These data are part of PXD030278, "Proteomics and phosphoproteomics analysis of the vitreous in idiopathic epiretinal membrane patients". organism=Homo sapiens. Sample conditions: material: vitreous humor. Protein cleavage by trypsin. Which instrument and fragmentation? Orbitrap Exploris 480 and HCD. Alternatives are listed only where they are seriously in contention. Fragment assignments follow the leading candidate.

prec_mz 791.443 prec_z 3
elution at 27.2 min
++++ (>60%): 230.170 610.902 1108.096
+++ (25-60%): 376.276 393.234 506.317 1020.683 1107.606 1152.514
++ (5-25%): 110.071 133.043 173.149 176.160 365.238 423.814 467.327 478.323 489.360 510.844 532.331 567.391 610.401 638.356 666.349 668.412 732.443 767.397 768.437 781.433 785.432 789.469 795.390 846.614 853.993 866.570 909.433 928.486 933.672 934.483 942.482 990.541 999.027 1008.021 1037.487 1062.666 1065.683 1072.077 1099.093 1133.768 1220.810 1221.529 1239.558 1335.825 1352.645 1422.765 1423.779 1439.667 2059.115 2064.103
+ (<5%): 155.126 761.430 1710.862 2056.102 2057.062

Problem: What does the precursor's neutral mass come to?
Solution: It comes to 2371.307 Da, via (m/z − 1.00728) × 3.

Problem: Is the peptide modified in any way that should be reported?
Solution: Yes, the following: a TMT 6/10/11-plex tag on the N-terminus, carbamidomethylation on C3, a TMT 6/10/11-plex tag on K12 and a TMT 6/10/11-plex tag on K14.

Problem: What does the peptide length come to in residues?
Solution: Its length is 14 residues.

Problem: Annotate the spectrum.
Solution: 376.276 = y1 +K[TMT6plex], 489.360 = y2 +L, 846.614 = y3 +K[TMT6plex], 423.814 = y3++, 467.327 = y4++ +S, 1020.683 = y5 +S, 510.844 = y5++, 1133.768 = y6 +I, 567.391 = y6++, 1220.810 = y7 +S, 610.902 = y7++, 1335.825 = y8 +D, 668.412 = y8++, 732.443 = y9++ +Q, 789.469 = y10++ +N, 853.993 = y11++ +E, 990.541 = y13++ +IC[Carbamidomethyl], 393.234 = b1 +[TMT6plex]-Y, 506.317 = b2 +I, 666.349 = b3 +C[Carbamidomethyl], 795.390 = b4 +E, 909.433 = b5 +N, 1037.487 = b6 +Q, 1152.514 = b7 +D, 1239.558 = b8 +S, 1352.645 = b9 +I, 1439.667 = b10 +S, 942.482 = b12++ +SK[TMT6plex], 999.027 = b13++ +L, 1221.529 = b8-H2O, 365.238 = a1, 478.323 = a2, 638.356 = a3, 767.397 = a4, 785.432 = prec-H2O+++, 532.331 = int(SSK[TMT6plex]), 133.043 = immonium C(cam), 230.170 = cleaved tag

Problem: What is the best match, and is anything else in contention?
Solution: [TMT6plex]-YIC[Carbamidomethyl]ENQDSISSK[TMT6plex]LK[TMT6plex]
Confidence: secure

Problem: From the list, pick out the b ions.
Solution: b1, b2, b3, b4, b5, b6, b7, b8, b9, b10, b12 and b13.

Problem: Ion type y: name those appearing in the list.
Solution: y1, y2, y3, y4, y5, y6, y7, y8, y9, y10, y11 and y13.

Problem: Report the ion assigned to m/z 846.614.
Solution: mz=846.614; ion=y3; description=the last 3 residues (KLK), charge 1+

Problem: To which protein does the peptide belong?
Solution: Albumin (ALB, P02768), residues 287 to 300.